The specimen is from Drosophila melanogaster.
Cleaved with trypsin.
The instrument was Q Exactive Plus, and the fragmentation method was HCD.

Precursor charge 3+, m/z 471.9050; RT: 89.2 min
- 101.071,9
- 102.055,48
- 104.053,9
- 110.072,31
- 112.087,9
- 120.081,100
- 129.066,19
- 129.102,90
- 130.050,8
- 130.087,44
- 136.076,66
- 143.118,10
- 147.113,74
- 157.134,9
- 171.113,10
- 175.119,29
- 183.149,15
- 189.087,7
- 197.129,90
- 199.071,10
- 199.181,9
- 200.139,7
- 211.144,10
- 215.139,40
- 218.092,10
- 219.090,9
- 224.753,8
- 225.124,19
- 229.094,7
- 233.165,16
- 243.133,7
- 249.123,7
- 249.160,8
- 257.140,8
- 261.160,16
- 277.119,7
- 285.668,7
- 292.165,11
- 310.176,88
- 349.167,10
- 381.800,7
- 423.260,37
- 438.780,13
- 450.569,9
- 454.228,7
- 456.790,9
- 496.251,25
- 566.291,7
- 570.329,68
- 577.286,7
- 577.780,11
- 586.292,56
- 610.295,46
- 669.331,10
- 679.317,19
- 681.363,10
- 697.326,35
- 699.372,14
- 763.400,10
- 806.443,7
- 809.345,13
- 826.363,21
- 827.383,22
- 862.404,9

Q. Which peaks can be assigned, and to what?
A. 147.11 is y1 +K; 310.18 is y2 +Y; 423.26 is y3 +L; 570.33 is y4 +F; 285.67 is y4^2; 699.37 is y5 +E; 586.29 is y9^2; 243.13 is b2 +EI; 129.10 is y1-H2O; 130.09 is y1-NH3; 292.17 is y2-H2O; 681.36 is y5-H2O; 577.29 is y9-H2O^2; 577.78 is y9-NH3^2; 225.12 is b2-H2O; 496.25 is b4-H2O; 249.12 is b4-NH3^2; 610.30 is b5-H2O; 697.33 is b6-H2O; 349.17 is b6-H2O^2; 826.36 is b7-H2O; 102.06 is a1; 215.14 is a2; 233.17 is int. FL-CO; 261.16 is int. FL; 277.12 is int. EF; 112.09 is immonium R-NH3; 120.08 is immonium F; 136.08 is immonium Y

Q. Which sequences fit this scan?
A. EIDRNSEFLYK [99%]

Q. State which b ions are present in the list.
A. b2.

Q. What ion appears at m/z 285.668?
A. m/z 285.668 is y4^2: the last 4 residues (FLYK), charge 2+.

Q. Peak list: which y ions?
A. y1, y2, y3, y4, y5 and y9.